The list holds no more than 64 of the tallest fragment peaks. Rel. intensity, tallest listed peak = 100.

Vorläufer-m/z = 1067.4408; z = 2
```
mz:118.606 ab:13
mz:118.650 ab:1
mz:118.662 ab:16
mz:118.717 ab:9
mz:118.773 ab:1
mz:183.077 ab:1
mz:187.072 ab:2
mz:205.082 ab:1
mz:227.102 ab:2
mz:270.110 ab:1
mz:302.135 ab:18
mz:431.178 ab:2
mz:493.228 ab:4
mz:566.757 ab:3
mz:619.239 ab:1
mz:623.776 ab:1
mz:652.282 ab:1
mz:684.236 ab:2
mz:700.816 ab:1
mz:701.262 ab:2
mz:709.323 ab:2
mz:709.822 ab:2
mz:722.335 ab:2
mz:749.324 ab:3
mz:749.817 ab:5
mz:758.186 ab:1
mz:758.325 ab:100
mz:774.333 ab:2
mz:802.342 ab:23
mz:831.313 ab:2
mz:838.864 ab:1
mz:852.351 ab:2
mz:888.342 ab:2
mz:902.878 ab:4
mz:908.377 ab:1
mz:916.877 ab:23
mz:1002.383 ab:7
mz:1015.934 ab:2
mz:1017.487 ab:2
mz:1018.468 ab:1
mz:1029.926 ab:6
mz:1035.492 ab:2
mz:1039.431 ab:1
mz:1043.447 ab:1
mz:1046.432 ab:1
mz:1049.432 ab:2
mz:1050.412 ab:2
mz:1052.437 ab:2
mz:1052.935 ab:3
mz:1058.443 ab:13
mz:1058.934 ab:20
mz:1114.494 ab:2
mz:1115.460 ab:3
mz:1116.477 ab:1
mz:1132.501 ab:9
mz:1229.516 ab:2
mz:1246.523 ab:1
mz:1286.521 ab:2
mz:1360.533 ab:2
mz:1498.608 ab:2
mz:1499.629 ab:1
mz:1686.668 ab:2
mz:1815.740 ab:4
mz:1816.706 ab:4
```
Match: (+42.01)-SASQDSRSRDNGPDGMEPEG (99%)
Modifications: acetylation on the N-terminus | Monoisotopic mass: 2132.8665 Da | Matched intensity: 78% | Bond coverage: 12 of 19 | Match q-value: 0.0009 | Organism: Homo sapiens | Order taken from the database: S1-D5, S6-R7, S8-R9, G15-M16
Peaks accounted for: 183.077 (b2-18); 187.072 (y2-18); 205.082 (y2); 227.102 (int. EP); 270.110 (b3-18); 302.135 (y3); 431.178 (y4); 566.757 (b10^2+); 619.239 (y6); 623.776 (b11^2+); 652.282 (b12^2+); 700.816 (b13^2+); 749.324 (b14-18^2+); 749.817 (b14-17^2+); 758.325 (b14^2+); 774.333 (b7); 802.342 (y15^2+); 831.313 (y8); 852.351 (b16^2+); 888.342 (y9); 908.377 (b17-17^2+); 916.877 (b17^2+); 1002.383 (y10); 1017.487 (b9); 1029.926 (b19^2+); 1058.443 (parent-18^2+); 1058.934 (parent-17^2+); 1114.494 (b10-18); 1115.460 (b10-17); 1132.501 (b10); 1229.516 (b11-17); 1246.523 (b11); 1286.521 (b12-17); 1360.533 (y13); 1498.608 (b14-17); 1499.629 (y14-17); 1686.668 (b16-17); 1815.740 (b17-17)

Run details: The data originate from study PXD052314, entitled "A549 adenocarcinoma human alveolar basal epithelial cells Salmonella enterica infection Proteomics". Species listed for the study: Escherichia coli and Homo sapiens. Recorded for this sample: strain: A549; material: cells. Measurement was carried out with no protease digestion. Spectra were acquired by HCD fragmentation; the instrument was Orbitrap Exploris 480.